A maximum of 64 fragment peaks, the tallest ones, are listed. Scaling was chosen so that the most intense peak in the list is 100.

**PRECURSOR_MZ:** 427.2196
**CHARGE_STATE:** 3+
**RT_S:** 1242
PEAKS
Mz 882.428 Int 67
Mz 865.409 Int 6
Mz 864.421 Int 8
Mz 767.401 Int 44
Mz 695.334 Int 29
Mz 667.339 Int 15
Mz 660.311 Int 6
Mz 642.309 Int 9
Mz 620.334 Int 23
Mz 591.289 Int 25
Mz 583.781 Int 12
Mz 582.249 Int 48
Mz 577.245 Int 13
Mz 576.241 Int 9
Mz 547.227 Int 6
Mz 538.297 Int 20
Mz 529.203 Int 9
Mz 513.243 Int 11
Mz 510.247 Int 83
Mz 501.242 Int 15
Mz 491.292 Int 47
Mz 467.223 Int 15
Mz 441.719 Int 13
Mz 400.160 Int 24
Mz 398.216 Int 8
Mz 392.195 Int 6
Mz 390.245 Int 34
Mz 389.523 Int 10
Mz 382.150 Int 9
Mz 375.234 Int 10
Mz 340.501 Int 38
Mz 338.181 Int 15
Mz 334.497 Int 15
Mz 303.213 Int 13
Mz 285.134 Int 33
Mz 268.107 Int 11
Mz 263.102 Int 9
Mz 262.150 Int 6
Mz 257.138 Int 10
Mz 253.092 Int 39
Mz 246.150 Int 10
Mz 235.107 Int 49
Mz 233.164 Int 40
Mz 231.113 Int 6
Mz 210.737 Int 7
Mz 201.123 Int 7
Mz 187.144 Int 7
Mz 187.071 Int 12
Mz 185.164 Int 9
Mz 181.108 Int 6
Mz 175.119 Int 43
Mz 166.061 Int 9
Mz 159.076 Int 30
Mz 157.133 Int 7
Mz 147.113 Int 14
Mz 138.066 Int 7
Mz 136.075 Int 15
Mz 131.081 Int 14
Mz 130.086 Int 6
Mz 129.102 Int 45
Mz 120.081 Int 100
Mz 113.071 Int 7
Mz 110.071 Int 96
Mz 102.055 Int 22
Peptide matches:
1. LFHDFETSKR | confident, 99%
Modified residues: none
Molecular formula: C58H86N16O17
Calculated mass: 1278.6357 Da
Mass error: +1.0 ppm
Bonds covered: 9 of 9
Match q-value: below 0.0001
Source protein: Major antigen-like (LOC116302485, A0A6P8ILG1)
Ions assigned: 102.06: imm. E | 110.07: imm. H | 120.08: imm. F | 175.12: y1 | 233.16: a2 | 235.11: DF-28 internal | 246.15: y4^2 | 253.09: HD internal | 257.14: FH-28 internal | 263.10: DF internal | 285.13: FH internal | 303.21: y2 | 340.50: y8^3 | 389.52: y9^3 | 390.25: y3 | 398.22: b3 | 400.16: FHD internal | 441.72: y7^2 | 491.29: y4 | 501.24: y8-18^2 | 510.25: y8^2 | 513.24: b4 | 529.20: HDFE internal | 547.23: FHDF internal | 583.78: y9^2 | 620.33: y5 | 660.31: b5 | 767.40: y6 | 864.42: y7-18 | 865.41: y7-17 | 882.43: y7

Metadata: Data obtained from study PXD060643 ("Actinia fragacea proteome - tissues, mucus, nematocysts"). Origin (species): Actinia fragacea. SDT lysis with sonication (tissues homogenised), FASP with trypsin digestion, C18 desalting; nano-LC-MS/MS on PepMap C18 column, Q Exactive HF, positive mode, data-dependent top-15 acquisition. Sample details: material: nematocysts; extract: SDT buffer protein extract, trypsin digest. The proteins were cleaved with trypsin. The data come from Q Exactive HF.